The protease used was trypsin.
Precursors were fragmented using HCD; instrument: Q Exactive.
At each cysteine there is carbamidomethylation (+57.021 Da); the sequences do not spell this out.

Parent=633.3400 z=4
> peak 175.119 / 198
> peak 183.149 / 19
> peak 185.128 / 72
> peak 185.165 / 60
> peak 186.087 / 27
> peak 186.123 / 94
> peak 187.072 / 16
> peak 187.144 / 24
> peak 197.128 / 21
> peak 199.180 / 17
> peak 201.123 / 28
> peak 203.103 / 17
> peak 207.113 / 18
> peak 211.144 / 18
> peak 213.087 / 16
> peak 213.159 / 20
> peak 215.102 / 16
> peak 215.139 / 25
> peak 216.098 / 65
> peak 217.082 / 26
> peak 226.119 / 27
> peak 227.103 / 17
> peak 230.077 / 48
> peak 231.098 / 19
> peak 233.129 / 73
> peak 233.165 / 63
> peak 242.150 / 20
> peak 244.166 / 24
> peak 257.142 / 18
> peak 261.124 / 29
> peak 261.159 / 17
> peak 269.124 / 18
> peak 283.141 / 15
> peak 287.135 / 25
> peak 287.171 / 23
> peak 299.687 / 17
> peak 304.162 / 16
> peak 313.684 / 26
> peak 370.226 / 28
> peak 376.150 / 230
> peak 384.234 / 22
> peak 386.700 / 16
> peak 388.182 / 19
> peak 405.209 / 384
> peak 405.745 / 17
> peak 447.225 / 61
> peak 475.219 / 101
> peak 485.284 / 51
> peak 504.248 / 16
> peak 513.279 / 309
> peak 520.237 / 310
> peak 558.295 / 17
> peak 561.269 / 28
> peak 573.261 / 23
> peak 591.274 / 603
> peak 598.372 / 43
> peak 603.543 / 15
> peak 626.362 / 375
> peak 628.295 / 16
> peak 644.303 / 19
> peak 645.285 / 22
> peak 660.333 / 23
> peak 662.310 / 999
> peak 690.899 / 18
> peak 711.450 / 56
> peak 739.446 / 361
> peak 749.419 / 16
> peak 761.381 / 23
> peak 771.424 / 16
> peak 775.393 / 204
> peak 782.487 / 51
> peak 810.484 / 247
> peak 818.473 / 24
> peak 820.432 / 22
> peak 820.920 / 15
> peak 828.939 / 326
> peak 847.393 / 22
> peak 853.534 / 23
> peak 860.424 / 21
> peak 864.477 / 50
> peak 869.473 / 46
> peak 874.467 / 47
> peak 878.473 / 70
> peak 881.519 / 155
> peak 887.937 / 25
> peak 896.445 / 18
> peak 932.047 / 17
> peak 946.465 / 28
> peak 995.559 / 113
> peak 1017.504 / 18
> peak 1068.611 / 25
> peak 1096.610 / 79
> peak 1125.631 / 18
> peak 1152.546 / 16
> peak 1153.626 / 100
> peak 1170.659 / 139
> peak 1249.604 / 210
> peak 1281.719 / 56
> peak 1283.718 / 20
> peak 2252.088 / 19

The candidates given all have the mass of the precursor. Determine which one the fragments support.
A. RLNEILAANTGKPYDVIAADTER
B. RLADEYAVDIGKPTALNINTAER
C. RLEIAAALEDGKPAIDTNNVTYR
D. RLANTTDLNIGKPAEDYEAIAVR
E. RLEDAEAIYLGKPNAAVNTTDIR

Selected: A, RLNEILAANTGKPYDVIAADTER.

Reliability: 99%
Ions assigned: 662.31 (y6), 591.27 (y5), 405.21 (y3), 626.36 (b5), 739.45 (b6), 828.94 (b15^2+), 520.24 (y4), 513.28 (b4), 810.48 (b7), 376.15 (internal PYD), 1249.60 (y11), 775.39 (y7), 175.12 (y1), 881.52 (b8), 995.56 (b9), 475.22 (internal PYDV), 1153.63 (b11), 186.12 (internal GK), 1096.61 (b10), 233.13 (internal PY-28), 185.13 (internal LA), 878.47 (b16^2+), 216.10 (internal NT), 185.17 (internal VI-28), 1281.72 (b12), 711.45 (a6), 782.49 (a7), 485.28 (a4), 874.47 (y8), 869.47 (b16-18^2+), 261.12 (internal PY), 370.23 (b6^2+), 186.09 (internal AN), 313.68 (b5^2+), 217.08 (internal DT), 287.14 (y2-17), 1068.61 (a10), 887.94 (y17-17^2+), 287.17 (internal TGK), 573.26 (y5-18), 645.29 (y6-17), 820.43 (b15-17^2+), 384.23 (b3), 213.16 (internal VI), 231.10 (internal TE), 644.30 (y6-18), 388.18 (y3-17), 1125.63 (a11), 257.14 (b4^2+), 896.45 (y17^2+), 405.75 (b7^2+), 203.10 (internal TE-28), 1152.55 (y10), 213.09 (internal TE-18), 187.07 (internal AD), 771.42 (b14^2+), 215.10 (internal DV), 304.16 (y2), 504.25 (internal KPYD)